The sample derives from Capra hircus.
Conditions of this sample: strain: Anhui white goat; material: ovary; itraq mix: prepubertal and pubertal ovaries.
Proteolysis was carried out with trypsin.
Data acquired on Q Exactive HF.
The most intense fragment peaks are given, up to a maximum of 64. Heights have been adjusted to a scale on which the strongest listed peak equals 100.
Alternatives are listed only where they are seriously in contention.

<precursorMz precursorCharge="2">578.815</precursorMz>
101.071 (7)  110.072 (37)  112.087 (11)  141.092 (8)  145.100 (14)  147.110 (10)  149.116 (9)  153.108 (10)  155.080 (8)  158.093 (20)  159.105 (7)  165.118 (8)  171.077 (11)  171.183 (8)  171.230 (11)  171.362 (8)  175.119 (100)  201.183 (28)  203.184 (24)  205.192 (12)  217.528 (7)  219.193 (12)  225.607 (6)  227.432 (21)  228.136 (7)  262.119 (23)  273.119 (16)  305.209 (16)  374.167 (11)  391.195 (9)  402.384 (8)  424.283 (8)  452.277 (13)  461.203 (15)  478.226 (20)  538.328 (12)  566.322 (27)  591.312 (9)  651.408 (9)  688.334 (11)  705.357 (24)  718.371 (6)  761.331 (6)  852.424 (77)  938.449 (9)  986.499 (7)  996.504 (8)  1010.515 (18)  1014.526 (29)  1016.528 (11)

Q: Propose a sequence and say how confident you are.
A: (itraq8)-FNISTDR (95%)

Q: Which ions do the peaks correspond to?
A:
- imm R-NH3, 112.09
- y_1-NH3, 158.09
- y_1, 175.12
- y_2-NH3, 273.12
- y_3-NH3, 374.17
- y_3, 391.20
- a_1, 424.28
- b_1, 452.28
- y_4-NH3, 461.20
- y_4, 478.23
- a_2, 538.33
- b_2, 566.32
- y_5, 591.31
- a_3, 651.41
- y_6-NH3, 688.33
- y_6, 705.36

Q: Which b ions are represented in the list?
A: b1 and b2.